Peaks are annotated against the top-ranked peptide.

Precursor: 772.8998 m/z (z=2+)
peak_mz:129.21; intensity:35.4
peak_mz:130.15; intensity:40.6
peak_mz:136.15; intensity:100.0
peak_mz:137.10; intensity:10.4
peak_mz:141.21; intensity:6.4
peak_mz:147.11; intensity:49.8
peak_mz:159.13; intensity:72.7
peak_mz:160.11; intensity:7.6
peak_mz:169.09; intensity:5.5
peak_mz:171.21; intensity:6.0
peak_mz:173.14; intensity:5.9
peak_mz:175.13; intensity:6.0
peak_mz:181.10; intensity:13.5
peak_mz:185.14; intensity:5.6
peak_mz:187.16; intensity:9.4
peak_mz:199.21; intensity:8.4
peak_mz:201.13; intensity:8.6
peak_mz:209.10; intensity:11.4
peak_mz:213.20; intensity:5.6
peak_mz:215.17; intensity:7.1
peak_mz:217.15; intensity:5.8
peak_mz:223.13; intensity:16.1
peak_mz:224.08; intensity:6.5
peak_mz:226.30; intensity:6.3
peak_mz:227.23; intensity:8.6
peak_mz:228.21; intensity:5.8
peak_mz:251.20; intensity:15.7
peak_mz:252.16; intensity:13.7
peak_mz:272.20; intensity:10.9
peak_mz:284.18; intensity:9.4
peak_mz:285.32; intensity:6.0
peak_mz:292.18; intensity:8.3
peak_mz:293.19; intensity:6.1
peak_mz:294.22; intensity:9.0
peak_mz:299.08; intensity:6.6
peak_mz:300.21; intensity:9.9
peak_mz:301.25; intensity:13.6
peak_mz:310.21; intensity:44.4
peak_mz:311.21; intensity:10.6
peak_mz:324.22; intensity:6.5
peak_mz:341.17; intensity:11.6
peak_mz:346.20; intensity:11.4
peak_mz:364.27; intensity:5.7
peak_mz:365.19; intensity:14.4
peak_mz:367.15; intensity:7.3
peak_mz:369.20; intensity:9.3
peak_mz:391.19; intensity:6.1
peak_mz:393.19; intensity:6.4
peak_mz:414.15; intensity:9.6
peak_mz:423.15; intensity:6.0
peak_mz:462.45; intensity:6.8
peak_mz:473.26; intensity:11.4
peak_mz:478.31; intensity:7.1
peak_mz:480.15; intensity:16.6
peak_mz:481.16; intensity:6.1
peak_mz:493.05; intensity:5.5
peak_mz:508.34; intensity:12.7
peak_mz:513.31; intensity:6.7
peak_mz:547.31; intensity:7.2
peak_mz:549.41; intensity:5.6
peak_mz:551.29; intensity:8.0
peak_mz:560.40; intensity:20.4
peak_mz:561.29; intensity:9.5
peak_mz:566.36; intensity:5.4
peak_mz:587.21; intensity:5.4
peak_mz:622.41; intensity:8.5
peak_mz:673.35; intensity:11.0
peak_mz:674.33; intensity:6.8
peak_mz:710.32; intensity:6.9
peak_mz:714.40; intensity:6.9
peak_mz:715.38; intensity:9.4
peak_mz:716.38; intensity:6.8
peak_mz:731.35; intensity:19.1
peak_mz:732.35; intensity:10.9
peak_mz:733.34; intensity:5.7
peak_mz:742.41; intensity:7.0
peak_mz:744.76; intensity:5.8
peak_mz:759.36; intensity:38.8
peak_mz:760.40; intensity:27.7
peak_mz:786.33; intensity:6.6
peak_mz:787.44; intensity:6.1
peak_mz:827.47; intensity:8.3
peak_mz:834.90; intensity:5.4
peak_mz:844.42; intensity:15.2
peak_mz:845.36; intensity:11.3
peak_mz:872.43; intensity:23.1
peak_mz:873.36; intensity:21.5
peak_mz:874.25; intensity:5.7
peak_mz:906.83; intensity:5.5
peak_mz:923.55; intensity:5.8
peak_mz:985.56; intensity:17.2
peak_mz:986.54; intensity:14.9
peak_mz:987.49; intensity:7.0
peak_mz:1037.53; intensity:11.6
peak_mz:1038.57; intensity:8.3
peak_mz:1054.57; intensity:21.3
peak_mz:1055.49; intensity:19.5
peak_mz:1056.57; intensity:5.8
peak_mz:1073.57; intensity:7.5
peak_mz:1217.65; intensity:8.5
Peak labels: 147.11 = y1 +K, 310.21 = y2 +Y, 473.26 = y3 +Y, 560.40 = y4 +S, 673.35 = y5 +L, 923.55 = y7 +HL, 462.45 = y7 2+, 1037.53 = y8 +N, 209.10 = b2 +(-17.03)-QP, 508.34 = b4 +LW, 622.41 = b5 +N, 759.36 = b6 +H, 872.43 = b7 +L, 985.56 = b8 +L, 129.21 = y1-H2O, 130.15 = y1-NH3, 292.18 = y2-H2O, 742.41 = b6-NH3, 1054.57 = b9-H2O, 1217.65 = b10-H2O, 181.10 = a2, 294.22 = a3, 731.35 = a6, 136.15 = imm(Y), 159.13 = imm(W), 561.29 = y4 13C, 1038.57 = y8 13C
Suggested sequence: (-17.03)-QPLWNHLLSYYK 99%
Modifications: ammonia loss on the N-terminus
Intensity explained: 49%
Bonds covered: 9 of 11
Taxon: Mus musculus

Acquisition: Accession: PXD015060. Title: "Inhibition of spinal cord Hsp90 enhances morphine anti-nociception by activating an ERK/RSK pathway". The sample material stems from Mus musculus. The sample: material: spinal cord lysate; extract: SDS-PAGE gel slice, in-gel trypsin digest. These spectra were measured on Orbitrap Fusion Lumos. The fragment scans are low resolution (about ±0.5 m/z).